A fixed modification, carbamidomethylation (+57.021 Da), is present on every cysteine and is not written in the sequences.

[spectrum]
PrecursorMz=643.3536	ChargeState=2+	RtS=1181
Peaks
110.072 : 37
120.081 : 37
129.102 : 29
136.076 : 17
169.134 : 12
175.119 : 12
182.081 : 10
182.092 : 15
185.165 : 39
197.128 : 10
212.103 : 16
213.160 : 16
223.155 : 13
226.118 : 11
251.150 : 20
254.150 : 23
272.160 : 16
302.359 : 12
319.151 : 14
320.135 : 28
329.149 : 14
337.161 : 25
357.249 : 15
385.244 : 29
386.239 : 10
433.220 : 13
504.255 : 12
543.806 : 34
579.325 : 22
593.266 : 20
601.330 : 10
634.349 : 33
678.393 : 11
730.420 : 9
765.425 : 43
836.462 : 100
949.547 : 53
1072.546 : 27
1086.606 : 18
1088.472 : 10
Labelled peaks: y1 +R at 175.119 | y5 at 579.325 | y6 +V at 678.393 | y7 +S at 765.425 | y8 +A at 836.462 | y9 +L at 949.547 | y10 +H at 1086.606 | y10(2+) at 543.806 | b3 +QAH at 337.161 | b2-H2O at 182.092 | b3-H2O at 319.151 | b3-NH3 at 320.135 | b4-NH3 at 433.220 | b5-NH3 at 504.255 | precursor-H2O(2+) at 634.349 | int HL-CO at 223.155 | int HL at 251.150 | int LAS-H2O at 254.150 | int LAS at 272.160 | imm. H at 110.072 | imm. Y at 136.076
Potential peptides:
- QAHLASVGAIYR [99%]
Modified residues: none
Chemical formula: C57H92N18O16
Monoisotopic mass: 1284.6939 Da
Precursor mass error: -0.9 ppm
Matched intensity: 62%
Bonds covered: 7 of 11
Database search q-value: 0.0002
Residues the ladder does not order: Q1-A2, G8-Y11

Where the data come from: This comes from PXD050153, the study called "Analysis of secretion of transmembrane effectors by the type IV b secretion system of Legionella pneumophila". Sample origin: Legionella pneumophila. Digest: trypsin. Fragment spectra were generated by HCD and measured on Q Exactive.